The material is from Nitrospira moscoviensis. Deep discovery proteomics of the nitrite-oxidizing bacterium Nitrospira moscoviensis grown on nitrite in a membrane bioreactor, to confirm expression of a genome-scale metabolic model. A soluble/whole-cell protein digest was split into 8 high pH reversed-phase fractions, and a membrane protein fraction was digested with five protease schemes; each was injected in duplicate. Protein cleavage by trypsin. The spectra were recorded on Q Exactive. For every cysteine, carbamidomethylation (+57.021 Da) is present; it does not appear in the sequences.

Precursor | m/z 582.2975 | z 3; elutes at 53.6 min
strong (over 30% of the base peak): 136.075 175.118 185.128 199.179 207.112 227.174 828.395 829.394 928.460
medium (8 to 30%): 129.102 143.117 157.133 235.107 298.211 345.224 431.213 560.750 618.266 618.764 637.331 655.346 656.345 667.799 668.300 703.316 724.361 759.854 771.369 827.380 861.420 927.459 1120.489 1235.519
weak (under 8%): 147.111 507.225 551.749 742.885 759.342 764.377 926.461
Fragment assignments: 175.12 (y1 +R); 345.22 (y3 +AV); 637.33 (y5 +YE); 724.36 (y6 +S); 861.42 (y7 +H); 431.21 (y7^2); 1120.49 (y10 +GSD); 560.75 (y10^2); 1235.52 (y11 +D); 618.27 (y11^2); 667.80 (y12^2 +V); 703.32 (y13^2 +A); 759.85 (y14^2 +L); 227.17 (b2 +IL); 551.75 (y10-H2O^2); 199.18 (a2); 157.13 (internal LA-CO); 185.13 (internal LA); 298.21 (internal LLA); 136.08 (imm. Y); 618.76 (y11^2 M+1); 668.30 (y12^2 M+1)
Potential peptides:
1. ILLAVDGSDHSYEAVR 0.99
Explained intensity: 59% | Protein: Putative Universal stress protein (NITMOv2_3831, A0A0K2GGY3) | Protein positions: 3-18 | Stretches of unproven order: G7-D9, Y12-E13, A14-V15